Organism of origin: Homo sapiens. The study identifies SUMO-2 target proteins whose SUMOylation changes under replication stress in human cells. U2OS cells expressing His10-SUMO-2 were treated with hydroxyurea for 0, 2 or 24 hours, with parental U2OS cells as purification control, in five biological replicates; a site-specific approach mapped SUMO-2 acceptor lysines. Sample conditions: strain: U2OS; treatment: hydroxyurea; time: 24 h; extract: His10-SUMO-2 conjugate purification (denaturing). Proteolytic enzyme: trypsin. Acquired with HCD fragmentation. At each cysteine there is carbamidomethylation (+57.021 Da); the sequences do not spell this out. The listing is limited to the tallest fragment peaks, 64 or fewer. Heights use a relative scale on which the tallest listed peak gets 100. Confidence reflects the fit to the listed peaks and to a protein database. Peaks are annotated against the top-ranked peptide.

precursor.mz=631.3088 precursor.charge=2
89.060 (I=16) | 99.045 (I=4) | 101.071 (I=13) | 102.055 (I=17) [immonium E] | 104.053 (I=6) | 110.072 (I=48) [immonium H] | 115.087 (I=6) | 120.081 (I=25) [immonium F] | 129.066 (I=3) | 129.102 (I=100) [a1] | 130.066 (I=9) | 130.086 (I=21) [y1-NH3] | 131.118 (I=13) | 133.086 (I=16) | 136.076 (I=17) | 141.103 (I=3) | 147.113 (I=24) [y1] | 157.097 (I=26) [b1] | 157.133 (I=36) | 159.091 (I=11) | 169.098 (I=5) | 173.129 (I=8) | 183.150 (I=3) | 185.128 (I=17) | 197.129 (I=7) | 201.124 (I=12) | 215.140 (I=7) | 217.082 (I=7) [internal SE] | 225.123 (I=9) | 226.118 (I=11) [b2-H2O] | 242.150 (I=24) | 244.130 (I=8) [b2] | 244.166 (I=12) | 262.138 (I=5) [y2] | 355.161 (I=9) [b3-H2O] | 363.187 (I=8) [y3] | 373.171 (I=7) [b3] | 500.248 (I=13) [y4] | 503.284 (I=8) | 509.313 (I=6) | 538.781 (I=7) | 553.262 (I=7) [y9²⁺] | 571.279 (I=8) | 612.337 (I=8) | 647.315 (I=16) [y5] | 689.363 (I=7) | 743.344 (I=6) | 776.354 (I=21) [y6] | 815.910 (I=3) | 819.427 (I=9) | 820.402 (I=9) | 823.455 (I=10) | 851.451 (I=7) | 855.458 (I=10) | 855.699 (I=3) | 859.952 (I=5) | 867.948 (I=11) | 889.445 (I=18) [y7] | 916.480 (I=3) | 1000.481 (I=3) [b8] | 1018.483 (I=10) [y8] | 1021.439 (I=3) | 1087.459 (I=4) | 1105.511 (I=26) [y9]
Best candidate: (carb)-ISELEFHTDK 0.99
Modifications: carbamylation on the N-terminus
Elemental formula: C55H84N14O20
Calculated mass: 1260.5986 Da
Precursor mass error: +3.5 ppm
Bonds covered: 9 of 9
Protein match: PH-interacting protein (PHIP, Q8WWQ0)
Protein positions: 358-367
Taxon: Homo sapiens